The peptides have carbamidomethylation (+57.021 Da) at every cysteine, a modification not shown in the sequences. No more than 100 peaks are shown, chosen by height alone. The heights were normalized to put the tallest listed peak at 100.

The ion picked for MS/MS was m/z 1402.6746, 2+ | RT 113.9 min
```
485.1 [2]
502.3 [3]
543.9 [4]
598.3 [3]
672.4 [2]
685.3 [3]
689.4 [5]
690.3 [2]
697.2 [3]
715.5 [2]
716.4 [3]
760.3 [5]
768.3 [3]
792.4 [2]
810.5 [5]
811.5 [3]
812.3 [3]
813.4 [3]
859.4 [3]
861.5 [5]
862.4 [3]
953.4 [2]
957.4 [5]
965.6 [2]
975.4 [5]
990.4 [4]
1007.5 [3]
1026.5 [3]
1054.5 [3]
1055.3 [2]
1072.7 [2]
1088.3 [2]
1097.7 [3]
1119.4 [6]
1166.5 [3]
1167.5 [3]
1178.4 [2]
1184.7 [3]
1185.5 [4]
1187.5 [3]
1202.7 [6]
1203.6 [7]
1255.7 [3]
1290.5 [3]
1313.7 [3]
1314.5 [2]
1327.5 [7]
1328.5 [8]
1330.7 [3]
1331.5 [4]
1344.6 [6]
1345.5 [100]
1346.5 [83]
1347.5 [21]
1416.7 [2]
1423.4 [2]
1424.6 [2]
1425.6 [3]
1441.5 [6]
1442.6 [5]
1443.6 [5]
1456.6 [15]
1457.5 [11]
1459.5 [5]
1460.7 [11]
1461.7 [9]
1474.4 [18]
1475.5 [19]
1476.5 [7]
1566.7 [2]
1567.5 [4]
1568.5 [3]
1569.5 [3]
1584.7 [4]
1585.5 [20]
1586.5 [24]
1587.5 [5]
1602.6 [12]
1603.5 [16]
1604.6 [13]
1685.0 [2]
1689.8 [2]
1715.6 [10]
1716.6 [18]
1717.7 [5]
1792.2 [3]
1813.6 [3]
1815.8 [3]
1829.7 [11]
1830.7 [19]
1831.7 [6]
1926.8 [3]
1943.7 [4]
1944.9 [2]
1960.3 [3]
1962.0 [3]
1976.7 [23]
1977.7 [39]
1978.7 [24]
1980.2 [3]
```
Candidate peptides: {"LLGADSATVFNIQEPEEETANQEYK[+8.0142]": 0.99}
Chemical formula: C115[13C]6H186N28[15N]2O46 | Theoretical neutral mass: 2803.3279 Da | Precursor error: +2.4 ppm | Explained intensity: 50% | Bonds covered: 10 of 24 | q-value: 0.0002 | Taxon: Homo sapiens | Observed mass: 2803.335 Da
Assigned peaks: 760.3 y6 | 957.4 b10-H2O | 975.4 b10 | 990.4 y8 | 1119.4 y9 | 1185.5 b12-NH3 | 1313.7 b13-NH3 | 1314.5 b13-NH3 iso1 | 1327.5 y11-H2O | 1328.5 y11-NH3 | 1330.7 b13 | 1345.5 y11 | 1346.5 y11 iso1 | 1456.6 y12-H2O | 1474.4 y12 | 1475.5 y12 iso1 | 1584.7 y13-H2O | 1585.5 y13-NH3 | 1586.5 y13-NH3 iso1 | 1602.6 y13 | 1715.6 y14 | 1829.7 y15 | 1926.8 b18-NH3 | 1943.7 b18 | 1944.9 b18 iso1 | 1976.7 y16

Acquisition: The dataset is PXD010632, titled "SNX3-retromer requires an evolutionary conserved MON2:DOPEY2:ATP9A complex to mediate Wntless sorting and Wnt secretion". Sample from Homo sapiens. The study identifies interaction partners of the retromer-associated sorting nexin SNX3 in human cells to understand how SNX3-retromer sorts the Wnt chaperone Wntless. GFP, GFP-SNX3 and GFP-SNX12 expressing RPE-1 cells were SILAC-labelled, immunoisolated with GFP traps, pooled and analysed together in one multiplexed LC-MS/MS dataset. Conditions of this sample: strain: RPE-1; material: cell lysate; extract: GFP nanotrap immunoprecipitation; silac channels: GFP (light), GFP-SNX3 (medium), GFP-SNX12 (heavy). Protease: trypsin. Instrument = LTQ Orbitrap Velos; fragmentation = CID. Fragment masses are of low resolution, good to about 0.5 m/z.